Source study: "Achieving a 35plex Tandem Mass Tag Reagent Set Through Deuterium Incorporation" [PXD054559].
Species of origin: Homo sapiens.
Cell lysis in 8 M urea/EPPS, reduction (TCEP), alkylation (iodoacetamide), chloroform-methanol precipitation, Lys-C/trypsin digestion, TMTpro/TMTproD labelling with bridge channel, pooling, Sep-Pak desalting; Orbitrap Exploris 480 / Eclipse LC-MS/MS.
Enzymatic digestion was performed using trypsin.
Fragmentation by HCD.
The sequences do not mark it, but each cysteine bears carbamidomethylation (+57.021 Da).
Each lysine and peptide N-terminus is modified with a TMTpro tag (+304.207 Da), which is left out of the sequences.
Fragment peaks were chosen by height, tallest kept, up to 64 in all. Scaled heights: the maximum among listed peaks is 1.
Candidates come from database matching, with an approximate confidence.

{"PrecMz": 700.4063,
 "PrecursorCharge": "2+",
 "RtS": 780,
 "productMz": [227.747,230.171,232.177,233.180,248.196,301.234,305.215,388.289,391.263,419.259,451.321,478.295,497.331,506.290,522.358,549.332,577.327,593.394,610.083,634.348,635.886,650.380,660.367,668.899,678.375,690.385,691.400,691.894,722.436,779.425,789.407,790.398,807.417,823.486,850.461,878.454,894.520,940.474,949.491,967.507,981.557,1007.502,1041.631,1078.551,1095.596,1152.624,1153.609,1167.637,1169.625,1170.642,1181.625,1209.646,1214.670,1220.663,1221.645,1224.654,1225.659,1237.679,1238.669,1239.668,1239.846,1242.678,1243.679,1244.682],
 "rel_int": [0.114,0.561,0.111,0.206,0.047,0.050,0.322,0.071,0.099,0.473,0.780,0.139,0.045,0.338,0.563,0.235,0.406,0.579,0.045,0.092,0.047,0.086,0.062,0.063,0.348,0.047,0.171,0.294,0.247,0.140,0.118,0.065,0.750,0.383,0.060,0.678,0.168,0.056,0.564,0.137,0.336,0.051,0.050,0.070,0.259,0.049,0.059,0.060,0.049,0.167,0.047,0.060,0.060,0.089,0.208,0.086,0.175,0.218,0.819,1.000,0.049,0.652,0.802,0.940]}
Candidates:
1) NSATEAAK (0.99)
Molecular formula: C47[13C]14H104N12[15N]4O20 | Monoisotopic mass: 1398.7964 Da | Error: +1.2 ppm | Intensity explained: 52% | Backbone bonds with an ion: 7 of 7 | From protein: Exosome RNA helicase MTR4 (MTREX, P42285) | Protein positions: 709-716 | Organism: Homo sapiens | Measured neutral mass: 1398.798 Da | Order not fixed by the main ion series: none
Annotation: y1+ = 451.321; y2+ = 522.358; y3+ = 593.394; y4+ = 722.436; y5+ = 823.486; y6+ = 894.520; y7+ = 981.557; b1+ = 419.259; b2+ = 506.290; b3+ = 577.327; b4+ = 678.375; b5+ = 807.417; b6+ = 878.454; b7+ = 949.491; b4-H2O+ = 660.367; b5-H2O+ = 789.407; b5-NH3+ = 790.398; a1+ = 391.263; a2+ = 478.295; a3+ = 549.332; a4+ = 650.380; a5+ = 779.425; a6+ = 850.461; parent-H2O++ = 691.400; parent-NH3++ = 691.894; cleaved tag = 305.215